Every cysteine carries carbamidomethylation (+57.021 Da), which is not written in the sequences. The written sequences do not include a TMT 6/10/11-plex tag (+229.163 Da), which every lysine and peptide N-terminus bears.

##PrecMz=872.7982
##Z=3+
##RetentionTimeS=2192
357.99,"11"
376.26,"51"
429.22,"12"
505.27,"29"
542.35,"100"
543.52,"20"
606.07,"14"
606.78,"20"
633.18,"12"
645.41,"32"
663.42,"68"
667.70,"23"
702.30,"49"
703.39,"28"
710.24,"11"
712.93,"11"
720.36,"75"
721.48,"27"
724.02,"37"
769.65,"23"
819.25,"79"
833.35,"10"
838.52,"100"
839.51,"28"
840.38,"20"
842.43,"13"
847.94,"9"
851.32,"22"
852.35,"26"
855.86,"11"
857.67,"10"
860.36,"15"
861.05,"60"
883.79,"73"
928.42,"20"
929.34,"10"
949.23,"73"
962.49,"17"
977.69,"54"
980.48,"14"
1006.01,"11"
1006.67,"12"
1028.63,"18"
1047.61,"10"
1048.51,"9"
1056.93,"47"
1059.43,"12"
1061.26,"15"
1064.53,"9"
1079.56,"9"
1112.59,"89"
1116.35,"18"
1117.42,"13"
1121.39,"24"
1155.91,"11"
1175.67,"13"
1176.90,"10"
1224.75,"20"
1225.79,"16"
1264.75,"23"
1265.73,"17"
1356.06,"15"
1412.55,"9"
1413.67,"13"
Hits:
1) QALPAQPESLCIVEMGGTEK	confident, 99%
Modified residues: only the fixed ones
Chemical formula: C107[13C]8H192N26[15N]2O36S2
Error: +0.9 ppm
Matched intensity: 59%
Backbone bonds with an ion: 14 of 19
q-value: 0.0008
From protein: Splicing factor 3B subunit 3 (SF3B3, Q15393)
Neutral mass: 2615.373 Da
Residues the ladder does not order: Q1-A2, P4-Q6, P7-E8, S9-L10
Annotated peaks:
376.26 y1
429.22 b2
505.27 y2
542.35 b3
543.52 b3 iso1
633.18 b10^2
645.41 y4-H2O
663.42 y4
712.93 b11^2
720.36 y5
721.48 y5 iso1
769.65 b12^2
819.25 b13^2
838.52 b6
839.51 b6 iso1
851.32 y6
883.79 b14^2
949.23 b15^2
962.49 y7-H2O
977.69 b16^2
980.48 y7
1006.01 b17^2
1047.61 b8-NH3 or b18-H2O^2
1056.93 b18^2
1064.53 b8
1079.56 y8
1264.75 b10
1265.73 b10 iso1

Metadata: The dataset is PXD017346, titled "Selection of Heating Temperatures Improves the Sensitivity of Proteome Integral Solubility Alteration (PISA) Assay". Taxonomy: Homo sapiens. Experimental condition: material: cell line lysate. The proteins underwent trypsin digestion. Fragmentation was carried out by CID, with Orbitrap Fusion as the instrument. Fragment masses are of low resolution, good to about 0.5 m/z.